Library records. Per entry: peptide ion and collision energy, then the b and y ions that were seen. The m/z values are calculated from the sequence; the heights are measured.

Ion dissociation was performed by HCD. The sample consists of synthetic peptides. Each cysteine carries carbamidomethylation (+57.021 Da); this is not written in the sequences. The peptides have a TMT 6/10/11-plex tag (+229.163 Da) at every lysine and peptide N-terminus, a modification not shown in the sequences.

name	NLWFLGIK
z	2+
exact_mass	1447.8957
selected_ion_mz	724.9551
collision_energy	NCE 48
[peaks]
344.213;100 (b1)
376.276;30 (y1)
457.297;61 (b2)
489.360;10 (y2)
546.381;22 (y3)
643.377;29 (b3)
659.465;12 (y4)
790.445;17 (b4)
806.534;7 (y5)
903.529;4 (b5)
$$$$

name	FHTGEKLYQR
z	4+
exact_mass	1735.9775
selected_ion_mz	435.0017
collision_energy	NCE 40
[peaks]
175.119;47 (y1)
257.652;26 (b2(2+))
303.178;13 (y2)
308.176;8 (b3(2+))
336.687;6 (b4(2+))
377.239;100 (b1)
386.894;5 (b6(3+))
401.208;4 (b5(2+))
466.241;26 (y3)
468.795;13 (y5(2+))
514.298;25 (b2)
521.629;1 (b9(3+))
533.316;8 (y6(2+))
561.827;30 (y7(2+))
579.325;20 (y4)
579.837;2 (b6(2+))
612.351;12 (y8(2+))
615.345;1 (b3)
672.367;3 (b4)
801.409;3 (b5)
$$$$

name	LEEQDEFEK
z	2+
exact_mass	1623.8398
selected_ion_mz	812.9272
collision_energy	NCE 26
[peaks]
343.254;49 (b1)
376.276;73 (y1)
472.297;52 (b2)
505.318;27 (y2)
601.339;42 (b3)
652.387;39 (y3)
729.398;14 (b4)
781.429;90 (y4)
844.425;100 (b5)
896.456;28 (y5)
973.468;37 (b6)
1024.515;35 (y6)
1120.536;15 (b7)
1153.557;37 (y7)
1249.579;47 (b8)
1282.600;47 (y8)
$$$$